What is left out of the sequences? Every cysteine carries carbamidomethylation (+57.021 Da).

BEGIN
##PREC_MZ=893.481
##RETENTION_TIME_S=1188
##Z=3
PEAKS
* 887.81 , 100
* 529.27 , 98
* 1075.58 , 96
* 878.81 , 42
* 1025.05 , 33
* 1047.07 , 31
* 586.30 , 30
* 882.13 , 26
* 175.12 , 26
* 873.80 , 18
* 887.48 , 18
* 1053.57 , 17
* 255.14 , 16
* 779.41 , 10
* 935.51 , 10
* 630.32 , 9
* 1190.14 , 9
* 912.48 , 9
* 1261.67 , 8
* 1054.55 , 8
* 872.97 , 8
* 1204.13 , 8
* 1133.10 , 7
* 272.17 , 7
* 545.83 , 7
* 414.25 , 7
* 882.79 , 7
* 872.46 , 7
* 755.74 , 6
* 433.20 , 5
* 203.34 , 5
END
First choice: RKEDTPKPGQPGQAPRPAGPGAAAAPR
Confidence: good, 90%
Mods: none
Calculated monoisotopic mass: 2677.4161 Da
Neutral mass: 2677.421 Da
Fragment ions: 175.12 [y1] | 255.14 [y2-NH3] | 272.17 [y2] | 414.25 [b3] | 529.27 [b4] | 630.32 [b5] | 755.74 [y24(3+)] | 872.46 [b16(2+)] | 872.97 [b16(2+) isotope] | 887.48 [prec-H2O(3+)] | 887.81 [prec-NH3(3+)] | 912.48 [y20(2+)] | 935.51 [y11] | 1025.05 [y22(2+)] | 1075.58 [y23(2+)] | 1133.10 [b23(2+)] | 1204.13 [b25(2+)] | 1261.67 [y26(2+)]

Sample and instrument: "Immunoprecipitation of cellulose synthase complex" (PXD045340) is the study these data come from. Organism of origin: Arabidopsis thaliana. Sample details: material: seedlings; genotype: expressing LTi6b-GFP; treatment: control bait LTi6b-GFP; time: 10 days old; extract: GFP-Trap immunoprecipitation, on-bead trypsin digest. Peptides were generated by digestion with trypsin. MS/MS on Q Exactive, fragmentation by HCD.